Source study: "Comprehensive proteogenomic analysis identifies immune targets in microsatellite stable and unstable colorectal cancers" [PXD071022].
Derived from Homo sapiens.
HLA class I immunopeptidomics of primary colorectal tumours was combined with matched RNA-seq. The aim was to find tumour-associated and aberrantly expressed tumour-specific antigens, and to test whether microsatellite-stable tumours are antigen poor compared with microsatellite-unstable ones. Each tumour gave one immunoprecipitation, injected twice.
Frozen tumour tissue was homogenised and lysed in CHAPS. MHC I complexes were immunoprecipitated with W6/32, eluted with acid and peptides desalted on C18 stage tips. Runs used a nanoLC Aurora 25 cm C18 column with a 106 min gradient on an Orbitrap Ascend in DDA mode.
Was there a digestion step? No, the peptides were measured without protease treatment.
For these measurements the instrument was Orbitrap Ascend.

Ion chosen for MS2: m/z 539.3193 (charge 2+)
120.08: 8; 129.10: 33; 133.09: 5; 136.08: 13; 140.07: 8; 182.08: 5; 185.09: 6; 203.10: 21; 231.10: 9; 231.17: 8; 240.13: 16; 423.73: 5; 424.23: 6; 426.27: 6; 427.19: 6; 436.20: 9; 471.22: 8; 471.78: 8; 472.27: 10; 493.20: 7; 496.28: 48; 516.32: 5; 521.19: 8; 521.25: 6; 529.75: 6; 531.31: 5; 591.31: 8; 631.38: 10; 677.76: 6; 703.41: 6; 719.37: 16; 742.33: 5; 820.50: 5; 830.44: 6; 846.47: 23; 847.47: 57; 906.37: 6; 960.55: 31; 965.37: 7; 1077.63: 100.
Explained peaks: 231.17 is y2 +LV | 820.50 is y7 | 591.31 is b5 | 719.37 is b6 +Q | 847.47 is b7 +K | 960.55 is b8 +L | 240.13 is b2-H2O | 830.44 is b7-NH3 | 471.78 is b8-H2O^2 | 1077.63 is precursor | 136.08 is imm Y
Match: KEAYVQKLV [high, 99%]
PTMs: none | Elemental formula: C50H84N12O14 | Calculated monoisotopic mass: 1076.6230 Da | Precursor error: +1.0 ppm | Cleavages seen: 5 of 8 | Precursor neutral mass: 1076.624 Da